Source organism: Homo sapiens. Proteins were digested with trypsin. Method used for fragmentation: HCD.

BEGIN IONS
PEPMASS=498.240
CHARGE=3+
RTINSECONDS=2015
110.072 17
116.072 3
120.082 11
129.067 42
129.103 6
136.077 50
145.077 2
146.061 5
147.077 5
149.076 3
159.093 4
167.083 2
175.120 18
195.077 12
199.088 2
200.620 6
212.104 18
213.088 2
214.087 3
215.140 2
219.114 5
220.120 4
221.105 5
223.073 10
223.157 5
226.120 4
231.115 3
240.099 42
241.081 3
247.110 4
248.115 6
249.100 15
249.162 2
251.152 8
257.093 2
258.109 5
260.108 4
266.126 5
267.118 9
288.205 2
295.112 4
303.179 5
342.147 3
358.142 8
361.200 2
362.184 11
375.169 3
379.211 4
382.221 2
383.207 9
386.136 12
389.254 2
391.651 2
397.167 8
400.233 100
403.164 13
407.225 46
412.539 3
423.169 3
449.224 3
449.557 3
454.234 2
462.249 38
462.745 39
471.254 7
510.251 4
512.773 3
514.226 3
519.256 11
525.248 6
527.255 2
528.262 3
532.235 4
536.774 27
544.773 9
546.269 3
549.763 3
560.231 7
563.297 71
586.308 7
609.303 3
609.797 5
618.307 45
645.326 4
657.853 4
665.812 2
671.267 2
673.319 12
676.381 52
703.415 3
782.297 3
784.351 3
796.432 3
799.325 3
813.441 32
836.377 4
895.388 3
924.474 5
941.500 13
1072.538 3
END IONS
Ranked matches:
1. EQFM[+15.9949]QHLYPQR [0.99]
Modified residues: oxidation on M4
Organism: Homo sapiens
Order not fixed by the main ion series: E1-Q2
Fragment assignments: 175.120 y1, 303.179 y2, 400.233 y3, 200.620 y3 2+, 563.297 y4, 676.381 y5, 813.441 y6, 407.225 y6 2+, 941.500 y7, 471.254 y7 2+, 544.773 y8 2+, 618.307 y9 2+, 412.539 y9 3+, 258.109 b2, 382.221 y3-H2O, 383.207 y3-NH3, 546.269 y4-NH3, 924.474 y7-NH3, 462.745 y7-NH3 2+, 512.773 y8-CH4SO 2+, 586.308 y9-CH4SO 2+, 609.797 y9-NH3 2+, 240.099 b2-H2O, 241.081 b2-NH3, 799.325 b6-H2O, 223.157 internal HL-CO, 226.120 internal PQ, 251.152 internal HL, 266.126 internal QH, 267.118 internal FM[+15.9949]-CO, 295.112 internal FM[+15.9949], 379.211 internal QHL, 423.169 internal QFM[+15.9949], 560.231 internal FM[+15.9949]QH, 110.072 imm H, 120.082 imm F, 136.077 imm Y